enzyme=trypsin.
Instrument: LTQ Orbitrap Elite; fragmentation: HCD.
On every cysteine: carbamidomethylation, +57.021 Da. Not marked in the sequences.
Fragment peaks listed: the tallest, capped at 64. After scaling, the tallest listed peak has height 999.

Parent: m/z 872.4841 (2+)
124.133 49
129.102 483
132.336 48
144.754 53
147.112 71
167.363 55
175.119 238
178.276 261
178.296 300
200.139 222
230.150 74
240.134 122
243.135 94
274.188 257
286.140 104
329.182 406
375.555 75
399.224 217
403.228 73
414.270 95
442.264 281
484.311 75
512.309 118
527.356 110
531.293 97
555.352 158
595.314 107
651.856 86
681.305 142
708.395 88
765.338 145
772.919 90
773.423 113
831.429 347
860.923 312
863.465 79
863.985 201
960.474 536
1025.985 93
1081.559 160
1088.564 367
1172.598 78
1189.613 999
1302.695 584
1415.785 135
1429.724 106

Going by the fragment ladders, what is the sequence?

Precursor: m/z 872.4841; charge: 2+; neutral mass: 1742.954 Da.

From a start of water plus a proton (19.018), the y ions read from the C-terminal end:
y1 175.119: +156.101 = R
y2 274.188: +99.069 = V
y3 403.228: +129.040 = E
y4 531.293: +128.065 = Q
y 831.429: +300.136 = possibly H + Y, or N + W (order not shown)
y 960.474: +129.045 = E
y 1088.564: +128.090 = K
y 1189.613: +101.049 = T
y 1302.695: +113.082 = L/I
y 1415.785: +113.090 = L/I
Step from the last y ion to MH+: 328.18 = a stretch of undetermined residues

The b-ion series, read from the N-terminus, with a start of 1.007 (one proton):
b2 200.139: +199.132 = possibly A + K (order not shown)
b3 329.182: +129.043 = E
b4 442.264: +113.082 = L/I
b5 555.352: +113.088 = L/I

So far the sequence reads <gap 199.132>ELLTKE<gap 300.136>QEVR, with masses in place of the unread parts. Read L as L or I.

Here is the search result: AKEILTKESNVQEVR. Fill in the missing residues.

AK weighs 199.132, for the gap of 199.132.
SNV weighs 300.143, for the gap of 300.136.
Total: 1742.953 Da calculated, 1742.954 Da from the precursor.

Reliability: 99%
Peaks accounted for: y1 (175.119); y2 (274.188); y3 (403.228); y4 (531.293); y7 (831.429); y8 (960.474); y9 (1088.564); y10 (1189.613); y10++ (595.314); y11 (1302.695); y11++ (651.856); y12 (1415.785); y12++ (708.395); y13++ (772.919); b2 (200.139); b3 (329.182); b4 (442.264); b5 (555.352); y10-NH3 (1172.598); a4 (414.270); a5 (527.356); precursor-H2O++ (863.465); precursor-NH3++ (863.985); internal-TK (230.150); internal-EI (243.135); internal-KEIL (484.311); y13++ isotope (773.423)